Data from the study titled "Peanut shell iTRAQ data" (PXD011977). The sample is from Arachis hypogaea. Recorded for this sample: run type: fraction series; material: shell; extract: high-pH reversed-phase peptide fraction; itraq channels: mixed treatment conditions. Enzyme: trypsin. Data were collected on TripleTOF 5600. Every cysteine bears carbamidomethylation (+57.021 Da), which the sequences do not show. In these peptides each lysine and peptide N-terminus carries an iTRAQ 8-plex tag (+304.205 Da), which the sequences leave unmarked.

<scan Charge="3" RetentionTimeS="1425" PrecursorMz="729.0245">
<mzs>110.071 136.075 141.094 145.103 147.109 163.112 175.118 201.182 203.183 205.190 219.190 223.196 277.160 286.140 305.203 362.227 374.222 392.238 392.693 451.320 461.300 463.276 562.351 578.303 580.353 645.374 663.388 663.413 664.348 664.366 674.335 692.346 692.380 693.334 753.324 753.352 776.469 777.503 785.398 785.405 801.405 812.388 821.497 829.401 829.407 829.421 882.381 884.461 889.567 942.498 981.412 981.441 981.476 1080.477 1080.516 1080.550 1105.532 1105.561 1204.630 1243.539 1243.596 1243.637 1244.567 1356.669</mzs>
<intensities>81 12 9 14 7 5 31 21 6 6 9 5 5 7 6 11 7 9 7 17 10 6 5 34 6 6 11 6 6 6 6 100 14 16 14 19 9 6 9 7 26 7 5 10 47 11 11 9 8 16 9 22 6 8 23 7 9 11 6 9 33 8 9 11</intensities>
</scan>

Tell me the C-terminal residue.
Arginine, R.

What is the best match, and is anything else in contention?
1. SADNHLYVVEGMQFDR - 99%

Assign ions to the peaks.
imm H (110.071), imm Y (136.075), y1 (175.118), int VEG (286.140), b1 (392.238), b2 (463.276), b3 (578.303), b4-18 (674.335), b4 (692.346), y6 (753.324), b5-17 (812.388), b5 (829.407), y7 (882.381), b6 (942.498), y8 (981.441), y9 (1080.516), b7 (1105.561), b8 (1204.630), y10 (1243.596), y11 (1356.669)

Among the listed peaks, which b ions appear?
b1, b2, b3, b4, b5, b6, b7 and b8.

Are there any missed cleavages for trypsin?
No missed sites.

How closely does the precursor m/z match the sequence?
Calc. m/z 729.0265, error -2.7 ppm.

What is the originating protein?
RuBisCO large subunit-binding protein subunit beta (Ahy_A07g036958, A0A445CHG7), residues 238 to 253; number of other genes with the same peptide: 1.